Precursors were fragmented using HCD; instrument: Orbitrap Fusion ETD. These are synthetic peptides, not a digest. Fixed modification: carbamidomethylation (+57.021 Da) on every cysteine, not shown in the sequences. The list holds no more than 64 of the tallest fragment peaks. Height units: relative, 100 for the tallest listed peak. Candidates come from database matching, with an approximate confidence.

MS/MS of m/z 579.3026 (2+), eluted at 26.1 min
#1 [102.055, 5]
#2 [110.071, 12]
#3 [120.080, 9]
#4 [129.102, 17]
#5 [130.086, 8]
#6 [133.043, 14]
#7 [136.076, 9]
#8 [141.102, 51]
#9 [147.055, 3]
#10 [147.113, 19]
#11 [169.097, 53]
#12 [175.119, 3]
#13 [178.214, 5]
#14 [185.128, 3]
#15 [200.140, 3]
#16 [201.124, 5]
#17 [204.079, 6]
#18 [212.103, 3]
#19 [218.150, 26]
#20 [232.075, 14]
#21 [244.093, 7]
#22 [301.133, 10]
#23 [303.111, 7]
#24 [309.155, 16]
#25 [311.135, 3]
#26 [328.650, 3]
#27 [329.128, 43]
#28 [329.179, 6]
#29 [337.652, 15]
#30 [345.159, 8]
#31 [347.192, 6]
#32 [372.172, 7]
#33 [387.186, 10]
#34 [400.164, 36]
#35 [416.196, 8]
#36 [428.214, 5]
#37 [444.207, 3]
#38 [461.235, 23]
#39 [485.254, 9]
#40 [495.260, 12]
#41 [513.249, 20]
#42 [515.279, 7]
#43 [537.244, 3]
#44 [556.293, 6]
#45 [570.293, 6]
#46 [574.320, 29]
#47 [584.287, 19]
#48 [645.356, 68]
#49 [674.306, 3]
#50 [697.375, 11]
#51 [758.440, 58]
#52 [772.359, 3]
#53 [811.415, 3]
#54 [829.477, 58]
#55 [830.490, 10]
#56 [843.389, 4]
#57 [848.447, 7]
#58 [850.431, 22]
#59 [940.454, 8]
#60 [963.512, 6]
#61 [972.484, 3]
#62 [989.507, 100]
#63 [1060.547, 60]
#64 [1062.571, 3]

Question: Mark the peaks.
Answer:
147.113  y(1)
218.150  y(2)
347.192  y(3)
461.235  y(4)
574.320  y(5)
645.356  y(6)
758.440  y(7)
829.477  y(8)
989.507  y(9)
495.260  y(9)^2
1060.547  y(10)
169.097  b(2)
329.128  b(3)
400.164  b(4)
513.249  b(5)
584.287  b(6)
697.375  b(7)
811.415  b(8)
940.454  b(9)
129.102  y(1)-H2O
130.086  y(1)-NH3
200.140  y(2)-H2O
201.124  y(2)-NH3
329.179  y(3)-H2O
444.207  y(4)-NH3
972.484  y(9)-NH3
141.102  a(2)
301.133  a(3)
372.172  a(4)
485.254  a(5)
556.293  a(6)
570.293  precursor-H2O^2
185.128  internal-AL
204.079  internal-AC-CO
232.075  internal-AC
244.093  internal-NE
303.111  internal-ACA
345.159  internal-CAL
416.196  internal-ACAL
428.214  internal-ALNE
102.055  imm. E
133.043  imm. C(cam)
830.490  y(8) 13C

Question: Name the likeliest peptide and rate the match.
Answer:
1) PACALALNEAK 0.99

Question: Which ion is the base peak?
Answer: The peak at m/z 989.507 is the ion y(9), which here means the last 9 residues (CALALNEAK), charge 1+.